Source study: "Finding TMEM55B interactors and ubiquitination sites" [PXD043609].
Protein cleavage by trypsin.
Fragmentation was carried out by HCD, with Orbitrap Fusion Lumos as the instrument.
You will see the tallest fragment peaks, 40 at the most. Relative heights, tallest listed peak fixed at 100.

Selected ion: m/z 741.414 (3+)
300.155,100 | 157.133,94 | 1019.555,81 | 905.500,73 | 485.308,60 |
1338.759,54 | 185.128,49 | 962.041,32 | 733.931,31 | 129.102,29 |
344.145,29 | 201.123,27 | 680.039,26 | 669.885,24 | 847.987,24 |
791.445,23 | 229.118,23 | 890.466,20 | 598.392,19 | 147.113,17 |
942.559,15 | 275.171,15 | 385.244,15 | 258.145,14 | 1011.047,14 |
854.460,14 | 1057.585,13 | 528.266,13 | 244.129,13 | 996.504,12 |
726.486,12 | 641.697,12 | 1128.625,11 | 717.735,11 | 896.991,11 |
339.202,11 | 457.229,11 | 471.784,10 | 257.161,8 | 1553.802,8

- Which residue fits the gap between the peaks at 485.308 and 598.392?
  A residue mass of 113.084, that of leucine or isoleucine (L/I), matches the observed gap of 113.084.

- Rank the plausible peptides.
  ALDIDLDKPLADSEKLPIQK
Estimated confidence: almost certain, 99%
Alternative assignments: none

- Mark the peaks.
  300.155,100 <b3> | 157.133,94 <a2> | 1019.555,81 <y18²⁺> | 905.500,73 <y16²⁺> | 485.308,60 <y4> |
1338.759,54 <y12> | 185.128,49 <b2> | 962.041,32 <y17²⁺> | 733.931,31 <y13²⁺> | 129.102,29 <y1-H2O> |
344.145,29 <internal-DID> | 201.123,27 <internal-LD-CO> | 680.039,26 <y18³⁺> | 669.885,24 <y12²⁺> | 847.987,24 <y15²⁺> |
791.445,23 <y14²⁺> | 229.118,23 <internal-LD> | 890.466,20 <?> | 598.392,19 <y5> | 147.113,17 <y1> |
942.559,15 <y8> | 275.171,15 <y2> | 385.244,15 <?> | 258.145,14 <y2-NH3> | 1011.047,14 <y18-NH3²⁺> |
854.460,14 <?> | 1057.585,13 <y9> | 528.266,13 <b5> | 244.129,13 <internal-DK> | 996.504,12 <?> |
726.486,12 <y6> | 641.697,12 <y17³⁺> | 1128.625,11 <y10> | 717.735,11 <y19³⁺> | 896.991,11 <y16-NH3²⁺> |
339.202,11 <internal-PIQ> | 457.229,11 <internal-LDID> | 471.784,10 <y8²⁺> | 257.161,8 <y2-H2O> | 1553.802,8 <?>